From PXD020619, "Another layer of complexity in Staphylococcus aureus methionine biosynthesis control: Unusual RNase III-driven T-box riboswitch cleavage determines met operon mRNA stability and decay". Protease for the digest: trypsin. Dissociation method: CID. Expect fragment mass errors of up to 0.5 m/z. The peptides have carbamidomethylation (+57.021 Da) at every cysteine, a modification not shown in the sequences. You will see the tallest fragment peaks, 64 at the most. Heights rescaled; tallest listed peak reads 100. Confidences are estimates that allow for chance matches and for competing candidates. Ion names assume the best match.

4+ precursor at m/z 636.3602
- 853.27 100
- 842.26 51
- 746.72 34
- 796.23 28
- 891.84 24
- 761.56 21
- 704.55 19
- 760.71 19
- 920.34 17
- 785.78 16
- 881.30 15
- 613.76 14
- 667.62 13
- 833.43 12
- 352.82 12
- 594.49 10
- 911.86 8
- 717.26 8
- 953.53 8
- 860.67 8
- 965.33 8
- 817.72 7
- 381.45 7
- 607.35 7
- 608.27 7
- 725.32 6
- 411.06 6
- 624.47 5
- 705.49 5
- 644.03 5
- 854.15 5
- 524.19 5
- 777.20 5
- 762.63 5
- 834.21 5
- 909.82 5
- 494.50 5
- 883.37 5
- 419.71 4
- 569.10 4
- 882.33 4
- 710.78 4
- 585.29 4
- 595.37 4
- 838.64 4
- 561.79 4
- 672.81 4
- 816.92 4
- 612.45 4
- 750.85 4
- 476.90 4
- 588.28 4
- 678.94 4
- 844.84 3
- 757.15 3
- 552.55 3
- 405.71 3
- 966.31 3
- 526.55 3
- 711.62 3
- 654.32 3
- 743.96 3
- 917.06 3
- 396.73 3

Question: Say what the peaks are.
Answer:
| m/z | ion |
|---|---|
| 494.50 | y4 |
| 704.55 | y6 +PI |
| 352.82 | y6++ |
| 761.56 | y7 +G |
| 860.67 | y8 +V |
| 746.72 | y14++ |
| 796.23 | y15++ +V |
| 853.27 | y16++ +N |
| 953.53 | y18++ +SL |
| 725.32 | b6 |
| 838.64 | b7 +L |
| 785.78 | b14++ |
| 842.26 | b15++ +I |
| 891.84 | b16++ +V |
| 920.34 | b17++ +G |
| 613.76 | b17+++ |
| 705.49 | y6 isotope |
| 762.63 | y7 isotope |

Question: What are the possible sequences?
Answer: FKYAQSLNVNAHPVIVGPITFVK (almost certain)

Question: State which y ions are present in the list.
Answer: y4, y6, y7, y8, y14, y15, y16 and y18.

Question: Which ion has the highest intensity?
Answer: m/z 853.27 corresponds to y16++, i.e. the last 16 residues (NVNAHPVIVGPITFVK), charge 2+.